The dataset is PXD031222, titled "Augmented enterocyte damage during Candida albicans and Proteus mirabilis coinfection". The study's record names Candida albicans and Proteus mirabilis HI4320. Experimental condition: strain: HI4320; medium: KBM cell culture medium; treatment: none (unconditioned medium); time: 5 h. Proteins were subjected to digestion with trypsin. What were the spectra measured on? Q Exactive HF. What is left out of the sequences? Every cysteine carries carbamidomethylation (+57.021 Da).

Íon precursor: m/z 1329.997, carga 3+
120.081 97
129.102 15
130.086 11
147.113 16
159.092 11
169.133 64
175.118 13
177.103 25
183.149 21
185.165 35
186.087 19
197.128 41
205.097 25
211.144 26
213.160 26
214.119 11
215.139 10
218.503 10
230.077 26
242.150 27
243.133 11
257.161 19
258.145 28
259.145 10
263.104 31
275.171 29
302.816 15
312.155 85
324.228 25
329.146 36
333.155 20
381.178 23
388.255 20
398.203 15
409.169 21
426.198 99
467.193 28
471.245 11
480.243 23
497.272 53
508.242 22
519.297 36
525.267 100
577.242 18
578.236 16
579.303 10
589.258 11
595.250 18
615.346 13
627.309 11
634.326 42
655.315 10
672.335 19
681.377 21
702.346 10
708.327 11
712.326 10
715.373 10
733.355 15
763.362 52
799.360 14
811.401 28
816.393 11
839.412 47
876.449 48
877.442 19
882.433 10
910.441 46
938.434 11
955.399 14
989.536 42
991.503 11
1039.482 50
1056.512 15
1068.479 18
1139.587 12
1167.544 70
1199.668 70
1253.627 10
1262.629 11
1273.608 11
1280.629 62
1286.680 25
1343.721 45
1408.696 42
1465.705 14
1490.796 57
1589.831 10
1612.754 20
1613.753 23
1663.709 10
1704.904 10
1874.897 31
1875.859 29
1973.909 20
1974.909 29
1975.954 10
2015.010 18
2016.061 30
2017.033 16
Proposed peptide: VLTCDLHAEQIQGFFDVPVDNVFGSPILLEDMLQK (very high)
Elemental formula: C180H279N43O55S2
Monoisotopic mass: 3986.9798 Da
Share of listed intensity explained: 76%
Backbone bonds with an ion: 26 of 34
From protein: Ribose-phosphate pyrophosphokinase (prsA, B4EVR3)
Protein positions: 125-159
Protein's organism: Proteus mirabilis
Order taken from the database: V1-L2, T3-D5, F15-D16, P18-N21, P26-I27
What each peak is: 120.081 (immonium F); 129.102 (y1-H2O); 130.086 (y1-NH3); 147.113 (y1); 169.133 (int(VP-CO)); 177.103 (int(GF-CO)); 183.149 (int(PI-CO)); 185.165 (a2); 186.087 (int(QG)); 197.128 (int(VP)); 205.097 (int(GF)); 211.144 (int(PI)); 213.160 (b2); 214.119 (int(NV)); 215.139 (int(LT)); 230.077 (int(DN)); 242.150 (int(QI)); 243.133 (int(LE)); 257.161 (y2-H2O); 258.145 (y2-NH3); 263.104 (int(FD)); 275.171 (y2); 312.155 (int(DVP)); 324.228 (int(PIL)); 329.146 (int(AEQ)); 333.155 (int(QGF)); 388.255 (y3); 426.198 (int(PVDN)); 467.193 (int(GFFD)); 471.245 (int(LLED)); 519.297 (y4); 525.267 (int(PVDNV)); 589.258 (b5); 634.326 (y5); 672.335 (int(PVDNVF)); 681.377 (int(PILLED)); 702.346 (b6); 733.355 (b13(2+)); 763.362 (y6); 839.412 (b7); 876.449 (y7); 910.441 (b8); 989.536 (y8); 1039.482 (b9); 1167.544 (b10); 1199.668 (y10); 1253.627 (y22-NH3(2+)); 1262.629 (b11-H2O); 1280.629 (b11); 1286.680 (y11); 1343.721 (y12); 1408.696 (b12); 1465.705 (b13); 1490.796 (y13); 1589.831 (y14); 1612.754 (b14); 1613.753 (b14+i); 1874.897 (b16); 1973.909 (b17); 1974.909 (b17+i)